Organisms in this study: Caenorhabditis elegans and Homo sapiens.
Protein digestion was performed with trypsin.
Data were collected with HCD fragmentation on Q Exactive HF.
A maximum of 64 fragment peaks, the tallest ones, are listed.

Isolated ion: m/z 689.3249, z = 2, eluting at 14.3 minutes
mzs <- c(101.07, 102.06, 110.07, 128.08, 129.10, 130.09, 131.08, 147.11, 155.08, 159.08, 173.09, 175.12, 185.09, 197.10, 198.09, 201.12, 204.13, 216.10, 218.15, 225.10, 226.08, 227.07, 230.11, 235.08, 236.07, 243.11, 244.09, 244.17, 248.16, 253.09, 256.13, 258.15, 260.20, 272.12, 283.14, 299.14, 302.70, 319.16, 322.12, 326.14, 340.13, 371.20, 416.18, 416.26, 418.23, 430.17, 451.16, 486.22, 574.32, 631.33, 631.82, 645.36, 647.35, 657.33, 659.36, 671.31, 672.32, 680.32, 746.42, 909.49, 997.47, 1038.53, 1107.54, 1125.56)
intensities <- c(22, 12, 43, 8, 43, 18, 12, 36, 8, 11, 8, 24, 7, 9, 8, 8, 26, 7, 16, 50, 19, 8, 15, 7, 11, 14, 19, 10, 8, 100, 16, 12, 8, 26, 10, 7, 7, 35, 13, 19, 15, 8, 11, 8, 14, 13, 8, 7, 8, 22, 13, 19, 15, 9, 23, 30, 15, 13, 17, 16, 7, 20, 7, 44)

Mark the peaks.
253.09 b(2); 225.10 a(2); 1125.56 y(10); 110.07 imm(H); 129.10 y(1)-H2O; 147.11 y(1); 1038.53 y(9); 130.09 y(1)-NH3; 746.42 y(7); 909.49 y(8); 218.15 y(2); 647.35 y(6); 340.13 b(3); 631.82 y(11)^2; 680.32 parent-H2O^2; 322.12 b(3)-H2O; 102.06 imm(E); 131.08 AS-CO internal; 258.15 VAS internal; 159.08 AS internal; 451.16 b(4)-H2O; 201.12 y(2)-NH3; 1107.54 y(10)-H2O; 235.08 b(2)-H2O

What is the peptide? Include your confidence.
DHSEYVASRDAK [99%]

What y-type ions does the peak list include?
y1, y2, y6, y7, y8, y9, y10 and y11.